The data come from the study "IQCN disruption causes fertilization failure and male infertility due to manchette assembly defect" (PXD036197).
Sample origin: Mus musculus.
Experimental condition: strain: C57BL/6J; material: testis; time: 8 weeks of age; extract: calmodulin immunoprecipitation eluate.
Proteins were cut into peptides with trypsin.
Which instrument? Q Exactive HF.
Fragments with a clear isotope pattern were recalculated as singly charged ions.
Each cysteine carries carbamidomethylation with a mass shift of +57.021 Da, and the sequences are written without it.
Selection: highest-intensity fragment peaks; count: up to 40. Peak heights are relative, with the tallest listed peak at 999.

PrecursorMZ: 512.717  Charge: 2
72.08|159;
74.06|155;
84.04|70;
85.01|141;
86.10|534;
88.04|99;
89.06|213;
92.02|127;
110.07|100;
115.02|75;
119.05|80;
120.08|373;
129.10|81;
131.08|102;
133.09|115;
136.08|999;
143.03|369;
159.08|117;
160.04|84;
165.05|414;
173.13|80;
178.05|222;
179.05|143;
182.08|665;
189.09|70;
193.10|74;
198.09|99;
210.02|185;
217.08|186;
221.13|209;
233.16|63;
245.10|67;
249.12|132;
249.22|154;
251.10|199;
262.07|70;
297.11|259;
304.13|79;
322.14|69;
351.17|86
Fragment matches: 182.08 is y1+, 297.11 is y2+, 159.08 is b2+, 198.09 is b3-H2O+, 131.08 is a2+, 74.06 is immonium T, 88.04 is immonium D, 120.08 is immonium F, 136.08 is immonium Y
Interpretation: ASGYTFTDY
Match probability: 45%
Could also be: none